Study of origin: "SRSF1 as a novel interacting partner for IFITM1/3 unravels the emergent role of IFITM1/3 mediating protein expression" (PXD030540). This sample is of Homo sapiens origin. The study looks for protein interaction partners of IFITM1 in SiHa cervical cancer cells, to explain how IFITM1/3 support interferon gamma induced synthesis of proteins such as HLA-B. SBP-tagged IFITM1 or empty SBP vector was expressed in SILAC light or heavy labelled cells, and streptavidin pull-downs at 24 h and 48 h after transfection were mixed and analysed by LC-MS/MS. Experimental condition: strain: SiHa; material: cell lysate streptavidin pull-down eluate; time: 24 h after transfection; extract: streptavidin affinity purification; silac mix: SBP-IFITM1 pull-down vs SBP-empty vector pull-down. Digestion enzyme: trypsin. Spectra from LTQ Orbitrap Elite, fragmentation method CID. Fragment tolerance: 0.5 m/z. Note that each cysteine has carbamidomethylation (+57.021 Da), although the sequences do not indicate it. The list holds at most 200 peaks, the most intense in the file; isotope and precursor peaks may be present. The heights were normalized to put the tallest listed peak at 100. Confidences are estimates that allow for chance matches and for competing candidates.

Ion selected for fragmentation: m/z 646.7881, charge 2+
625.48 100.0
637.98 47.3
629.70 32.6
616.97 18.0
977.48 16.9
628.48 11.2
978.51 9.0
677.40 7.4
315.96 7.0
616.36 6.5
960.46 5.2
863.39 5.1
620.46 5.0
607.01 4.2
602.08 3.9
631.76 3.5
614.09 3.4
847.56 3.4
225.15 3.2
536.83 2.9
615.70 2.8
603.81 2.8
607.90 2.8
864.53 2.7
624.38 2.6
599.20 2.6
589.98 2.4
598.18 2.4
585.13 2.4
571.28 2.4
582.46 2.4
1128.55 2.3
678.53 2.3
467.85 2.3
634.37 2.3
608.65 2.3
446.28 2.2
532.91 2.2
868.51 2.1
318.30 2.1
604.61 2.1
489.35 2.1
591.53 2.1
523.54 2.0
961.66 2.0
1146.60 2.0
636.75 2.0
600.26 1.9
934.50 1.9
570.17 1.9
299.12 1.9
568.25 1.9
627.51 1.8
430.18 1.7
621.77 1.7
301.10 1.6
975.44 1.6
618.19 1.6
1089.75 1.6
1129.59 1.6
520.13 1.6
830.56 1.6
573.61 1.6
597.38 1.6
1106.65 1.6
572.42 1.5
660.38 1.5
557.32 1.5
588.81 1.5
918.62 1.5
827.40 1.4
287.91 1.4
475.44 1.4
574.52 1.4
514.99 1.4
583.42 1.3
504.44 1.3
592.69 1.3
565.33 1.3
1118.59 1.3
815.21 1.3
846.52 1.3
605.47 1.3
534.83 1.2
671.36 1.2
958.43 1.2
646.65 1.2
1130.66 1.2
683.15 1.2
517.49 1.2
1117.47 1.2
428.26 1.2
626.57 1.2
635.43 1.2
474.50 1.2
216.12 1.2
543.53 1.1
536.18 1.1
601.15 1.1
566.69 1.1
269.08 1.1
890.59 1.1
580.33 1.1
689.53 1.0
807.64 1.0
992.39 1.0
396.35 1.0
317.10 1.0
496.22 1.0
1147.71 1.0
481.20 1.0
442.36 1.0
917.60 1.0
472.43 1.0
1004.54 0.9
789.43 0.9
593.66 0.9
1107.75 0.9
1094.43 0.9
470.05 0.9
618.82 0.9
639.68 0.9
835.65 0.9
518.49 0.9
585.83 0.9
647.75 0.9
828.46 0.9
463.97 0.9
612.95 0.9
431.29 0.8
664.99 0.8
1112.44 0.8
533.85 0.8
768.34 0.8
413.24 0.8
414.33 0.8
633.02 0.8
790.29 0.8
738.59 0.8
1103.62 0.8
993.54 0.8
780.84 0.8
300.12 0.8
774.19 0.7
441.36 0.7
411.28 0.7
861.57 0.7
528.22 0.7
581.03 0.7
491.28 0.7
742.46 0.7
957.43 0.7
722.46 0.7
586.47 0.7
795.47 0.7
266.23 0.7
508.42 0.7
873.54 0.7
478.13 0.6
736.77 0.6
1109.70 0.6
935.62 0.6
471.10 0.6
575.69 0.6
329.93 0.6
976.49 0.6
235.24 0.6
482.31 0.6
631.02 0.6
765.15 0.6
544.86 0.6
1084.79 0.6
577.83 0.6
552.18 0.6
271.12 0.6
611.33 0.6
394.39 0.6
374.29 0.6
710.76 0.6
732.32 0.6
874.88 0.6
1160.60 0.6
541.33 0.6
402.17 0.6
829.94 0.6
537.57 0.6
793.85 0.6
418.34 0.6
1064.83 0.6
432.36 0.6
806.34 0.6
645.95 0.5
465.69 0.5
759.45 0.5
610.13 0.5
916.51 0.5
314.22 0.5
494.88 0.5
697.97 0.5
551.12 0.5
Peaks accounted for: y2 (318.30), y3 (446.28), y5 (677.40), y7 (863.39), y8 (977.48), y8^2 (489.35), b5 (616.36), y8-17 (960.46), b5-18 (598.18), b5-17 (599.20), b9-18 (1128.55), precursor-18^2 (637.98), y5 13C (678.53), y7 13C (864.53), y8 13C (978.51), b9-18 13C (1129.59)
Leading candidate: WENGECAQK[+43.0058]K [high]
Modified residues: carbamylation on K9; Matched intensity: 23%; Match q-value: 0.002; Species: Bos taurus; Order taken from the database: W1-E2, G4-E5, C6-A7, K9-K10